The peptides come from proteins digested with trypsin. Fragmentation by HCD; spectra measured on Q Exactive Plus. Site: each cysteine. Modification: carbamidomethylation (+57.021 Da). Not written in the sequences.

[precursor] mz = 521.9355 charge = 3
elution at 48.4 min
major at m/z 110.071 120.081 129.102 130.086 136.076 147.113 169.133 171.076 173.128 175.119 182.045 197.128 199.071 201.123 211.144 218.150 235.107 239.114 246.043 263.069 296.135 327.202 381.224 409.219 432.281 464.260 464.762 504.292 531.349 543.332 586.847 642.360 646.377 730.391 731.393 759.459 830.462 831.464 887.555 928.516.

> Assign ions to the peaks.
y1 +K 147.113
y2 +A 218.150
y4 +TL 432.281
y5 +V 531.349
y6 +D 646.377
y7 +L 759.459
y8 +K 887.555
y10^2+ +PT 543.332
y11^2+ +S 586.847
b2 +DM(+15.99) 263.069
y1-H2O 129.102
y1-NH3 130.086
y2-NH3 201.123
y12-H2O^2+ 642.360
b2-CH4SO 199.071
int. PTK 327.202

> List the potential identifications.
DM(+15.99)ESPTKLDVTLAK
ID confidence: high, 99%

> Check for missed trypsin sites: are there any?
1 found, after K7.